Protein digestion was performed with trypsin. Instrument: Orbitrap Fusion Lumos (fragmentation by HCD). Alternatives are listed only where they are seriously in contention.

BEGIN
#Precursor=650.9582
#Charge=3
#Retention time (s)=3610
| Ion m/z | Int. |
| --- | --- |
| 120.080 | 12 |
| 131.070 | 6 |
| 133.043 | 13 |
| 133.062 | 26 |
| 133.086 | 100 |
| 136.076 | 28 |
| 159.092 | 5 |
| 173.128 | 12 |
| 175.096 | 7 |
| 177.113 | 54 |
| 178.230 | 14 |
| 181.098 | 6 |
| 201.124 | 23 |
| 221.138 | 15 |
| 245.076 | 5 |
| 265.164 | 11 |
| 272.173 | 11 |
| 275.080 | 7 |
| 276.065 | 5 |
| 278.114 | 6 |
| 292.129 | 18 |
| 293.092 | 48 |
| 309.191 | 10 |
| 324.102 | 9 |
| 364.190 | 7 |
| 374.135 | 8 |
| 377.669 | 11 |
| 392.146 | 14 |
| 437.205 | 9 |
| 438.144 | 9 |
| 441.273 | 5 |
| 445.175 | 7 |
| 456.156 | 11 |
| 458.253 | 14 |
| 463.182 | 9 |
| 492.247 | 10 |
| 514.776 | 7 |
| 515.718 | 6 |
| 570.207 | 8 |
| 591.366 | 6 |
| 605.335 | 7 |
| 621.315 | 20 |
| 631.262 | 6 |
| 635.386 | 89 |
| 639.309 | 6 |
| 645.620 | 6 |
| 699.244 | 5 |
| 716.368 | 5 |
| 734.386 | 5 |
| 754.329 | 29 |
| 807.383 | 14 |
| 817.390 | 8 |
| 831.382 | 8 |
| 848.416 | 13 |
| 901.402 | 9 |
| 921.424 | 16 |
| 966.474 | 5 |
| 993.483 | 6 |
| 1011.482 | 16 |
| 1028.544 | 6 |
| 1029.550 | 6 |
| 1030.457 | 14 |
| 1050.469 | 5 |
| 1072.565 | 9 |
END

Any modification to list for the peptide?
Yes. Modification(s): carbamidomethylation on C1.

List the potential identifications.
  C[Carbamidomethyl]PRPQDFENGEYWPR (99%)

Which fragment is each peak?
imm. F 120.080 | a1+ 133.043 | imm. Y 136.076 | imm. W 159.092 | y2+ 272.173 | internal DFE-H2O 374.135 | b6++ 377.669 | internal DFE 392.146 | y3+ 458.253 | y4+ 621.315 | b5+ 639.309 | b6+ 754.329 | y6+ 807.383 | b7+ 901.402 | y7+ 921.424 | y8+ 1050.469

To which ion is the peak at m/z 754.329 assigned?
m/z 754.329 corresponds to b6+, i.e. the first 6 residues (CPRPQD), charge 1+.